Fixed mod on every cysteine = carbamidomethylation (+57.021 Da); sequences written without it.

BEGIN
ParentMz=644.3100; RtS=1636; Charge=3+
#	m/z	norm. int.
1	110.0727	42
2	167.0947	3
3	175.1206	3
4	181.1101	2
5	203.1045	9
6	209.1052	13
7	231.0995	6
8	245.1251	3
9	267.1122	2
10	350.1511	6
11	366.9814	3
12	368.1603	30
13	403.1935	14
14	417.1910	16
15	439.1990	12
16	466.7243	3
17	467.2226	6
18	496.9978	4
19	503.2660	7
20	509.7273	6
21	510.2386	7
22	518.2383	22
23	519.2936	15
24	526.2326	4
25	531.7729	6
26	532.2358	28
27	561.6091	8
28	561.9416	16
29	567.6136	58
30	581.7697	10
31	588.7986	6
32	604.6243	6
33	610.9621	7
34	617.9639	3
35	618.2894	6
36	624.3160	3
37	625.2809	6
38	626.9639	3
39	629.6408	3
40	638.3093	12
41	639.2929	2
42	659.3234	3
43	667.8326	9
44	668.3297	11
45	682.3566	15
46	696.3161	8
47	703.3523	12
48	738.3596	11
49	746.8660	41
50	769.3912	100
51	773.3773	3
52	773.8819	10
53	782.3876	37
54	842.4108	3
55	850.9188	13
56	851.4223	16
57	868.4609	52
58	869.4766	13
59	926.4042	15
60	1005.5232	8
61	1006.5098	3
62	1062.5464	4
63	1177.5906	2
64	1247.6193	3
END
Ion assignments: y1 175.12 | y5 519.29 | y6 682.36 | y7 769.39 | y8 868.46 | y9 1005.52 | y9^2 503.27 | y10 1062.55 | y10^2 531.77 | y11^2 588.80 | y12 1247.62 | y12^2 624.32 | y13^2 667.83 | y14^2 703.35 | y15^2 746.87 | y16^2 782.39 | y17^2 850.92 | y17^3 567.61 | b2 231.10 | b3 368.16 | b4 439.20 | b5 526.23 | b10 926.40 | b11^2 532.24 | b12^2 581.77 | b13^2 625.28 | y2-NH3 245.13 | y8-NH3 851.42 | y13-NH3^2 659.32 | y15-NH3^2 738.36 | y16-H2O^2 773.38 | y16-NH3^2 773.88 | y17-NH3^2 842.41 | b3-H2O 350.15 | a2 203.10 | precursor-H2O^3 638.31 | internal-HA-CO 181.11 | internal-HA 209.11 | internal-EH 267.11 | imm. H 110.07 | y13^2 isotope 668.33
Candidates: {"TEHASASANGHVSYSAVSR": "almost certain, 99%"}
Theoretical neutral mass: 1929.8929 Da
Mass error: +7.9 ppm
Bond coverage: 14 of 18
Protein match: Poliovirus receptor (PVR, P15151)
Taxon: Homo sapiens
Measured neutral mass: 1929.908 Da
Stretches of unproven order: T1-E2, S15-S18

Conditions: The sample analysed here came from Homo sapiens. Frag. method: HCD.